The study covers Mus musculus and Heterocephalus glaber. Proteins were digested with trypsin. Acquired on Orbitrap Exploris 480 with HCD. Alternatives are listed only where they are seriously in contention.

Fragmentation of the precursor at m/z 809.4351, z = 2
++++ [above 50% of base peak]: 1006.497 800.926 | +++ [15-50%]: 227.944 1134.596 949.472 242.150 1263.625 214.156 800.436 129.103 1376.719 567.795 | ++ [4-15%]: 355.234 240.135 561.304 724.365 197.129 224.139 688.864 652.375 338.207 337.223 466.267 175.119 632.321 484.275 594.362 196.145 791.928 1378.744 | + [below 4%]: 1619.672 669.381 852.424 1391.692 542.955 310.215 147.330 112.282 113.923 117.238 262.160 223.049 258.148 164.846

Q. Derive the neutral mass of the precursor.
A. 1616.856 Da, found by subtracting 1.00728 from the m/z and multiplying the difference by 2.

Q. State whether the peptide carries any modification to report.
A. No, none.

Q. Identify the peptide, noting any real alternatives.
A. QLIEKGPQYGSLER
Est. probability: 99%

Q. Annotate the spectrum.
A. 175.119 = y1; 561.304 = y5; 724.365 = y6; 852.424 = y7; 949.472 = y8; 1006.497 = y9; 1134.596 = y10; 567.795 = y10^2+; 1263.625 = y11; 632.321 = y11^2+; 1376.719 = y12; 688.864 = y12^2+; 242.150 = b2; 355.234 = b3; 484.275 = b4; 224.139 = b2-18; 337.223 = b3-18; 338.207 = b3-17; 466.267 = b4-18; 594.362 = b5-18; 652.375 = b6-17; 214.156 = a2; 800.436 = p-18^2+; 800.926 = p-17^2+